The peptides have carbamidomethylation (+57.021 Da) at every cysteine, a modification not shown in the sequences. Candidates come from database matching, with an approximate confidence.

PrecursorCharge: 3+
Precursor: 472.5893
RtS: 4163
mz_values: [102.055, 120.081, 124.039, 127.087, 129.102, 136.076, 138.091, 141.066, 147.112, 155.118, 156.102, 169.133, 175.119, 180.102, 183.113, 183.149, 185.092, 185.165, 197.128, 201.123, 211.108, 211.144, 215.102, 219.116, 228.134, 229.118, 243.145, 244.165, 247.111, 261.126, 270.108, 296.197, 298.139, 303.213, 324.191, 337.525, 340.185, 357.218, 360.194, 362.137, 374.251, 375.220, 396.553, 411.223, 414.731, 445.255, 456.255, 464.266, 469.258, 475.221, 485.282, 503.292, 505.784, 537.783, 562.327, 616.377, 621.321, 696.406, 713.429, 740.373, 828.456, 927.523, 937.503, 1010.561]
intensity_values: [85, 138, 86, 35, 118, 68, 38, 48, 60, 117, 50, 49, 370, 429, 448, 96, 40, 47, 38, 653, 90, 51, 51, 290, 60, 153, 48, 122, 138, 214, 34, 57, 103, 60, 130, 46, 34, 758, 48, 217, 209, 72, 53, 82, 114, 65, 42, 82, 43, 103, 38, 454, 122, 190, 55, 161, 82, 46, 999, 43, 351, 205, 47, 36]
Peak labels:
m/z 175.119: y1 +R
m/z 303.213: y2 +K
m/z 374.251: y3 +A
m/z 503.292: y4 +E
m/z 616.377: y5 +L
m/z 713.429: y6 +P
m/z 357.218: y6²⁺
m/z 828.456: y7 +D
m/z 414.731: y7²⁺
m/z 927.523: y8 +V
m/z 464.266: y8²⁺
m/z 537.783: y9²⁺ +M(ox)
m/z 396.553: y10³⁺ +I
m/z 229.118: b2 +EV
m/z 621.321: b11²⁺
m/z 485.282: y4-H2O
m/z 243.145: y4-H2O²⁺
m/z 696.406: y6-NH3
m/z 1010.561: y9-CH4SO
m/z 505.784: y9-CH4SO²⁺
m/z 211.108: b2-H2O
m/z 324.191: b3-H2O
m/z 102.055: a1
m/z 201.123: a2
m/z 183.149: PL-CO internal
m/z 211.144: PL internal
m/z 215.102: VD internal
m/z 219.116: M(ox)V-CO internal
m/z 247.111: M(ox)V internal
m/z 261.126: IM(ox) internal
m/z 340.185: PLE internal
m/z 360.194: VIM(ox) internal
m/z 362.137: M(ox)VD internal
m/z 411.223: PLEA internal
m/z 475.221: IM(ox)VD internal
Suggested sequence: EVIM(ox)VDPLEAKR
Assignment confidence: 0.99
Modified residues: oxidation on M4 | Molecular formula: C61H106N16O20S | Monoisotopic mass: 1414.7490 Da | Error: -2.1 ppm | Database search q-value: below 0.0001 | Order not shown by the fragments: E1-V2

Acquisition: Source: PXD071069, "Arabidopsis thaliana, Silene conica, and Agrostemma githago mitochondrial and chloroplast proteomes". The peptides come from proteins digested with trypsin. Acquisition details: instrument Q Exactive HF, fragmentation HCD.